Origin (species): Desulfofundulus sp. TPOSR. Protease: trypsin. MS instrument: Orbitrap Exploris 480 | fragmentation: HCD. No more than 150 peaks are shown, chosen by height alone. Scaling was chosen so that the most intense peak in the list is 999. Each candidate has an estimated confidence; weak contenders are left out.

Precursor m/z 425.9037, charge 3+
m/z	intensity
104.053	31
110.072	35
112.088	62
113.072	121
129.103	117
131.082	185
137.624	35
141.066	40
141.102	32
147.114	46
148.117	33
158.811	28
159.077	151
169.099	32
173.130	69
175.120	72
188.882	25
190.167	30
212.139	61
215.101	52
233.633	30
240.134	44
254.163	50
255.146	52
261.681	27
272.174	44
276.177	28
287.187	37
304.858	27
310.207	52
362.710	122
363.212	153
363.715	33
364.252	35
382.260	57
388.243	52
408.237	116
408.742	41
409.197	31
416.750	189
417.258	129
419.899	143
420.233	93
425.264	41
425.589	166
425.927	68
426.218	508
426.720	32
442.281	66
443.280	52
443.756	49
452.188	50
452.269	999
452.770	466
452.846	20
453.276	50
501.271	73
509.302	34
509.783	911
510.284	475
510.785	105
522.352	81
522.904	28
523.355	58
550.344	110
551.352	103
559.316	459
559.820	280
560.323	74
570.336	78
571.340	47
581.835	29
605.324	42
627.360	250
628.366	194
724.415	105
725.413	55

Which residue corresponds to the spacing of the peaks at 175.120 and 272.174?
Gap: 97.054 | Match: proline (P) | Residue mass: 97.053

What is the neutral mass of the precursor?
In daltons, 1274.689, from (m/z − 1.00728) × 3.

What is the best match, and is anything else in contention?
1. GTVDAPIGRHPR | 0.99

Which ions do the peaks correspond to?
175.120 y1 +R | 272.174 y2 +P | 416.750 y7 2+ | 452.269 y8 2+ +A | 509.783 y9 2+ +D | 559.316 y10 2+ +V | 159.077 b2 +GT | 254.163 y2-H2O | 255.146 y2-NH3 | 605.324 y5-NH3 | 408.237 y7-NH3 2+ | 443.756 y8-NH3 2+ | 501.271 y9-NH3 2+ | 141.066 b2-H2O | 240.134 b3-H2O | 131.082 a2 | 419.899 precursor-H2O 3+ | 141.102 int AP-CO | 169.099 int AP | 215.101 int VD | 110.072 immonium H | 112.088 immonium R-NH3 | 408.742 y7-NH3 2+ M+1 | 420.233 precursor-H2O 3+ M+1 | 452.770 y8 2+ M+1 | 453.276 y8 2+ M+2 | 510.284 y9 2+ M+1 | 510.785 y9 2+ M+2 | 559.820 y10 2+ M+1 | 560.323 y10 2+ M+2